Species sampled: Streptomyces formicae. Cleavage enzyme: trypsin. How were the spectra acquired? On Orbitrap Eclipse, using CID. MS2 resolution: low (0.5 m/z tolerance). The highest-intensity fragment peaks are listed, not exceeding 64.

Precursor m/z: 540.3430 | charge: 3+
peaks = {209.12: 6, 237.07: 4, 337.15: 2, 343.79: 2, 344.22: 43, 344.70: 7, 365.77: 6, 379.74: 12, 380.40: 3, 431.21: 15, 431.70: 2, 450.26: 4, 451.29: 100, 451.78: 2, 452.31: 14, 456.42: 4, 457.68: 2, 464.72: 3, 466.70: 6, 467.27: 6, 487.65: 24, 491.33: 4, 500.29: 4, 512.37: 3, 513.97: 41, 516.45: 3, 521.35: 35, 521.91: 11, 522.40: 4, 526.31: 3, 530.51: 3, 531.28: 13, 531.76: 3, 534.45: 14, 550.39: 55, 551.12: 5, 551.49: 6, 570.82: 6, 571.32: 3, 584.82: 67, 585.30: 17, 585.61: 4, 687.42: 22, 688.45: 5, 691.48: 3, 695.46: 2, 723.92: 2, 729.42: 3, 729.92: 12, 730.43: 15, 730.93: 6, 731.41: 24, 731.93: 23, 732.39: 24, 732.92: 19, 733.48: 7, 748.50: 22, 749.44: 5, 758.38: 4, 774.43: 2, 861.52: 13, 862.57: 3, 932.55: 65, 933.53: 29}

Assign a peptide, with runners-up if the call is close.
  [TMTpro]-SVLSGLAHVK[TMTpro], very high

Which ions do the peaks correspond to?
y3++ = 344.22, y4++ = 379.74, b6++ = 431.21, y1 = 451.29, b2 = 491.33, prec-H2O+++ = 534.45, y2 = 550.39, b9++ = 584.82, y3 = 687.42, y3 isotope = 688.45, b4 = 691.48, b5-H2O = 730.43, b5 = 748.50, b5 isotope = 749.44, y4 = 758.38, b6 = 861.52, b6 isotope = 862.57, b7 = 932.55, b7 isotope = 933.53